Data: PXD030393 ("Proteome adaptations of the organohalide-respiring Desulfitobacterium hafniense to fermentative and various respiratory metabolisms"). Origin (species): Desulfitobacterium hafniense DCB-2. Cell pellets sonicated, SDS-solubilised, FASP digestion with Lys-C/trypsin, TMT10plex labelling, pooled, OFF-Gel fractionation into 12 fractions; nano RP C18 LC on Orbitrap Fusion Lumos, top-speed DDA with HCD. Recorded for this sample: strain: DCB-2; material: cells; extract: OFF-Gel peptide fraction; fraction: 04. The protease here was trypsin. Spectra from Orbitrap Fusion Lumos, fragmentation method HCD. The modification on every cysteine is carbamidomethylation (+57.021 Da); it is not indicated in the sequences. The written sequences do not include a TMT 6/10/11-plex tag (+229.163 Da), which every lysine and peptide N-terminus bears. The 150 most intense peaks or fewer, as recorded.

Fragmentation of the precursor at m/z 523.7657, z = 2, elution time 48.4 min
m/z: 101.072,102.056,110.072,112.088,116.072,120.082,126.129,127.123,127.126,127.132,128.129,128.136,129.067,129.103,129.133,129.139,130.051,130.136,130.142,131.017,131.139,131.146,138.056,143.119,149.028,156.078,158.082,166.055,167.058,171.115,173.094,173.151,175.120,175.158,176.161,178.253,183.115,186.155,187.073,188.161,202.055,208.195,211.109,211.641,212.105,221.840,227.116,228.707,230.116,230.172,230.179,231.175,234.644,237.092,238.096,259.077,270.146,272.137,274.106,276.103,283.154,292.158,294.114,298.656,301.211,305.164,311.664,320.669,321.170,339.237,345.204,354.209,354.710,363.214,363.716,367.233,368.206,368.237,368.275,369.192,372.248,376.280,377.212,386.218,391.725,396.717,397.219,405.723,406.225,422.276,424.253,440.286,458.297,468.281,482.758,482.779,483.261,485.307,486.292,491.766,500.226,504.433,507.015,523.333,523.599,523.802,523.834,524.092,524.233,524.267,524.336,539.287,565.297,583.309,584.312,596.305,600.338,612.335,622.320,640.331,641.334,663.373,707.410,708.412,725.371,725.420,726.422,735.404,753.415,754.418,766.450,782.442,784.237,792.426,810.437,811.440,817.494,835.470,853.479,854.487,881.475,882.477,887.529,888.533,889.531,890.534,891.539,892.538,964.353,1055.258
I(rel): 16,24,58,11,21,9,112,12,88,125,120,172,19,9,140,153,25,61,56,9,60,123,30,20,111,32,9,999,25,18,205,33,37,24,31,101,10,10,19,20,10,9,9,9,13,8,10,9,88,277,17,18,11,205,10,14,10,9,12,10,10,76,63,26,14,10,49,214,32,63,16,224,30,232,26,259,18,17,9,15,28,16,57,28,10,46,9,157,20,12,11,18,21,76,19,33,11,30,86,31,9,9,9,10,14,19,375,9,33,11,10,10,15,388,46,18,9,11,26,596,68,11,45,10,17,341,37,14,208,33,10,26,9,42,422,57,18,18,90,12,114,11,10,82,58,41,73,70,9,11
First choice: HTDGLGAM[Oxidation]
Match probability: 99%
Calculated mass: 1045.5065 Da
Matched intensity: 72%
Cleavages seen: 7 of 7
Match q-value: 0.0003
Protein: Arylsulfotransferase (Dhaf_0171, B8FZF6)
Position in protein: 442-449
Protein's organism: Desulfitobacterium hafniense
Precursor neutral mass: 1045.517 Da
Cleavage: one end was not made by the enzyme
Residues whose order the peaks leave open: none
Peak annotations:
y1: 166.06
b4: 640.33
b6: 810.44
b3: 583.31
a5: 725.42
tag ion: 230.17
b1: 367.23
b4^2+: 320.67
b5: 753.42
y2: 237.09
y2-CH4SO: 173.09
reporter ion: 128.14
b6^2+: 405.72
reporter ion: 129.14
reporter ion: 129.13
reporter ion: 127.13
reporter ion: 131.15
reporter ion: 128.13
b7: 881.48
reporter ion: 126.13
a7: 853.48
reporter ion: 127.13
y3-CH4SO: 230.12
b2: 468.28
b4 M+1: 641.33
y3: 294.11
a1: 339.24
reporter ion: 130.14
reporter ion: 131.14
immonium H: 110.07
b6 M+1: 811.44
b5^2+: 377.21
reporter ion: 130.14
b4-H2O^2+: 311.66
b3 M+1: 584.31
b6-H2O^2+: 396.72
b6-H2O: 792.43
a5 M+1: 726.42
b5 M+1: 754.42
b4^2+ M+1: 321.17
p-CH4SO^2+: 491.77
b4-H2O: 622.32
a6: 782.44
y1 M+1: 167.06
y1-CH4SO: 102.06
int. GL-CO: 143.12
b6^2+ M+1: 406.23
int. GA: 129.07
a2: 440.29
b5-H2O^2+: 368.21
tag ion M+1: 231.18
int. GL: 171.12
b1 M+1: 368.24
int. GA-CO: 101.07
b3-H2O: 565.30
b5-H2O: 735.40
int. TDG: 274.11
a7 M+1: 854.49
reporter ion: 127.12
a4: 612.34
b7 M+1: 882.48
y2 M+1: 238.10
y3-H2O: 276.10
b6-H2O^2+ M+1: 397.22